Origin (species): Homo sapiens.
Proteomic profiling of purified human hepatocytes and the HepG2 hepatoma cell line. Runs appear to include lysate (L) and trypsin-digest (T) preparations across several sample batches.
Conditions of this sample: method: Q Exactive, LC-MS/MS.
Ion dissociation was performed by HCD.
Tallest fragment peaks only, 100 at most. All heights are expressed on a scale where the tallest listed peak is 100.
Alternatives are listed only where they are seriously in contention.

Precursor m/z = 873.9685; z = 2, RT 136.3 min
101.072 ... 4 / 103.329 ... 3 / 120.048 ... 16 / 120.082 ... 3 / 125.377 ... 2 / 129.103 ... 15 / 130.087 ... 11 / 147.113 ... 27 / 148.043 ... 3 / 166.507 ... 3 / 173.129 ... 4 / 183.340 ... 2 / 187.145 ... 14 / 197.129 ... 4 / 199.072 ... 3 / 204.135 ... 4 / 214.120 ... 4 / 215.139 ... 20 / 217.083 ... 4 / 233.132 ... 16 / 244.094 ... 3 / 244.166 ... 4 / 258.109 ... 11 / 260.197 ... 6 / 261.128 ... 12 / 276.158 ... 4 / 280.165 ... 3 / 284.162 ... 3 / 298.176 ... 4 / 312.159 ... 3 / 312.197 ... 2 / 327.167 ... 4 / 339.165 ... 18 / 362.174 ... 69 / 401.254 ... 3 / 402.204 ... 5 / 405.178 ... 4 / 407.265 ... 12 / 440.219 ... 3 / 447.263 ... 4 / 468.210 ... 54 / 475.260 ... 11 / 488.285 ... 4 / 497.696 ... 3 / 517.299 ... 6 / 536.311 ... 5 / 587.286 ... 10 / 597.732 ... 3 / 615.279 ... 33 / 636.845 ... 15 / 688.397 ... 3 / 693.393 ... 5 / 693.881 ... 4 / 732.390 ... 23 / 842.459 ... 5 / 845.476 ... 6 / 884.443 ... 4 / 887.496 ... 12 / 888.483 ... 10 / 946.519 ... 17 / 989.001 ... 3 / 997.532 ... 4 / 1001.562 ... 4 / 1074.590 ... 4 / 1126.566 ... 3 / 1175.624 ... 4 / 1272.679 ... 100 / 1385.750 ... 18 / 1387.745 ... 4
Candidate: TLM(+15.99)LPTQTISQGAIEK (0.99)
PTMs: oxidation on M3 | Precursor error: -0.5 ppm | Bond coverage: 11 of 15 | Organism: Homo sapiens | Residues whose order the peaks leave open: T1-L2, S10-Q11, G12-I14
Assigned peaks: 1272.679 -> y12 | 362.174 -> b3 | 147.113 -> y1 | 732.390 -> y7 | 215.139 -> b2 | 1385.750 -> y13 | 946.519 -> y9 | 233.132 -> internal-LM(+15.99)-CO | 129.103 -> y1-H2O | 636.845 -> y12++ | 187.145 -> a2 | 261.128 -> internal-LM(+15.99) | 130.087 -> y1-NH3 | 475.260 -> b4 | 845.476 -> y8 | 517.299 -> y5 | 693.393 -> y13++ | 997.532 -> b9-H2O | 298.176 -> b3-CH4SO | 101.072 -> imm. Q | 276.158 -> y2 | 1074.590 -> y10 | 1175.624 -> y11 | 447.263 -> a4 | 327.167 -> internal-PTQ | 197.129 -> b2-H2O | 884.443 -> b8-H2O